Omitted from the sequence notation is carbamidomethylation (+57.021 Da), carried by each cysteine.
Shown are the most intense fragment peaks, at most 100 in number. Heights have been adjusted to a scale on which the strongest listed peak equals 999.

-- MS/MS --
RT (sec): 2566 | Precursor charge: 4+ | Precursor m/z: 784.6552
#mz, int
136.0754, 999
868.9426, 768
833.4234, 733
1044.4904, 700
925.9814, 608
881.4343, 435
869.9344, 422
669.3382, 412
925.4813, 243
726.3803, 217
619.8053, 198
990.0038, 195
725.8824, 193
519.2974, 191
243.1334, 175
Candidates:
1. KPYTLDYYLELASQLVATHCHILCVK: 0.90
Mods: only the fixed ones
Monoisotopic mass: 3134.5933 Da
Mass error: -0.5 ppm
Share of listed intensity explained: 84%
Backbone bonds with an ion: 10 of 25
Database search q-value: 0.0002
Protein: pyruvate carboxylase (BN1205_032410, V4YQK1)
Protein positions: 930-955
Residues the ladder does not order: K1-Y7, S13-Q14, A17-I22, L23-K26
Labelled peaks:
  519.2974 y4
  619.8053 y10(2+)
  669.3382 y11(2+)
  725.8824 y12(2+)
  833.4234 y14(2+)
  868.9426 y15(2+)
  925.4813 y16(2+)
  990.0038 y17(2+)
  881.4343 b7
  1044.4904 b8
  243.1334 LE internal
  136.0754 immonium Y
  726.3803 y12(2+) isotope

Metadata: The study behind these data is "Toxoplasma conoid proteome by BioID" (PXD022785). Taxon: Toxoplasma gondii RH. Recorded for this sample: strain: RH Δku80 TATi; material: tachyzoites; treatment: biotin; dose: 150 µM; time: 24 h; medium: ED1 medium in human foreskin fibroblasts; extract: streptavidin pulldown. enzyme=trypsin. Measured on Q Exactive.